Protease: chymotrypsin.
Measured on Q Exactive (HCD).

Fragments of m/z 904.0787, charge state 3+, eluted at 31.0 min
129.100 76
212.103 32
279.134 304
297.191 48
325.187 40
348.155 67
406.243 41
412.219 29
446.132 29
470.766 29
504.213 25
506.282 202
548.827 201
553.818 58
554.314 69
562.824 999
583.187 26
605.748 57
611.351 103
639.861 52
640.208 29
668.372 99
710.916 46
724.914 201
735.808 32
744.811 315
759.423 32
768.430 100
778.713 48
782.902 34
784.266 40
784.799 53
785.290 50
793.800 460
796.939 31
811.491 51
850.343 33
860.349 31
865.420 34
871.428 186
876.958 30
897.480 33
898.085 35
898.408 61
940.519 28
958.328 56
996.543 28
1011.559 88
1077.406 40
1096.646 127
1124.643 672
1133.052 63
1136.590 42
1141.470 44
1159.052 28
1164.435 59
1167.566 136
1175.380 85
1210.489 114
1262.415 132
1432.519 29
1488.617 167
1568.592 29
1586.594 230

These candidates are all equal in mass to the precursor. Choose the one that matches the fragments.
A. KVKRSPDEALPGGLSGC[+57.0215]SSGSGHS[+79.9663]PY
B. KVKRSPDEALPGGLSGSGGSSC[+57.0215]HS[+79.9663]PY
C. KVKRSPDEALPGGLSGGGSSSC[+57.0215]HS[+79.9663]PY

KVKRSPDEALPGGLSGC[+57.0215]SSGSGHS[+79.9663]PY, option A.

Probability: 0.99
Peak annotations: internal PGG at 212.103, y(2) at 279.134, internal LPGG at 325.187, y(3)-H3PO4 at 348.155, b(7)²⁺ at 406.243, internal PGGLS at 412.219, y(3) at 446.132, b(8)²⁺ at 470.766, b(9)²⁺ at 506.282, b(10)-H2O²⁺ at 553.818, b(10)-NH3²⁺ at 554.314, b(10)²⁺ at 562.824, y(4) at 583.187, b(11)²⁺ at 611.351, b(12)²⁺ at 639.861, y(5) at 640.208, b(13)²⁺ at 668.372, b(14)²⁺ at 724.914, y(16)-H3PO4²⁺ at 744.811, b(15)-H2O²⁺ at 759.423, b(15)²⁺ at 768.430, y(7) at 784.266, y(16)-H2O²⁺ at 784.799, y(16)²⁺ at 793.800, b(16)²⁺ at 796.939, y(17)²⁺ at 850.343, y(9)-H3PO4 at 860.349, precursor-H3PO4³⁺ at 871.428, b(17)²⁺ at 876.958, precursor-H2O³⁺ at 898.085, precursor-NH3³⁺ at 898.408, b(8) at 940.519, y(9) at 958.328, b(9) at 1011.559, y(11)-H3PO4 at 1077.406, a(10) at 1096.646, b(10) at 1124.643, b(23)²⁺ at 1133.052, y(12)-H3PO4 at 1164.435, b(24)-H3PO4²⁺ at 1167.566, y(11) at 1175.380, y(12) at 1262.415, y(14) at 1432.519, y(16)-H3PO4 at 1488.617, y(16)-H2O at 1568.592, y(16) at 1586.594